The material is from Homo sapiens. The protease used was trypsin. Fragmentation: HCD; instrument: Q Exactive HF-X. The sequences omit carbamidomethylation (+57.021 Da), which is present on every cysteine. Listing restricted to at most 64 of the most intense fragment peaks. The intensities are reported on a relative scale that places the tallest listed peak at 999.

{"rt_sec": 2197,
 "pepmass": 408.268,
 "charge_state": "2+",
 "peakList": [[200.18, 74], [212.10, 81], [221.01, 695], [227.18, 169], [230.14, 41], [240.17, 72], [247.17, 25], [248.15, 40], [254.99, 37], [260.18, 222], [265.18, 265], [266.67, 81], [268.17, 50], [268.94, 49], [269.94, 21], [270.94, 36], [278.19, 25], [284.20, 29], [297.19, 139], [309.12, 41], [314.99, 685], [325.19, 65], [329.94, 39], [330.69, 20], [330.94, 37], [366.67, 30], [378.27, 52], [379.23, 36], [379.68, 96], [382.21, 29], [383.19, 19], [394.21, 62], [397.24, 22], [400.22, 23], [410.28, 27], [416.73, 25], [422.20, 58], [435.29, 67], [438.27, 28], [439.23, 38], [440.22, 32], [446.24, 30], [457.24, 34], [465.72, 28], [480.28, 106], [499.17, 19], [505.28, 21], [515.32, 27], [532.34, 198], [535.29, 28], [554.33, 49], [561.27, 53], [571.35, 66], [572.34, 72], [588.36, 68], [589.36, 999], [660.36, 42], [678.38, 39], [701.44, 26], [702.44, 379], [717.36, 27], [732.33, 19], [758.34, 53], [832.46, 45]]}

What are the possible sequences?
ILGPGLNK(+4)
Assignment confidence: 0.99
Also possible: nothing close

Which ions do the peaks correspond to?
- int. GPG, 212.10
- b2, 227.18
- y2-H2O, 247.17
- y2-NH3, 248.15
- y2, 265.18
- y5++, 266.67
- int. LGP, 268.17
- b3, 284.20
- int. LGPG, 325.19
- y3, 378.27
- int. PGLN, 382.21
- a5, 410.28
- y4, 435.29
- b5, 438.27
- y5-NH3, 515.32
- y5, 532.34
- y6, 589.36
- y7, 702.44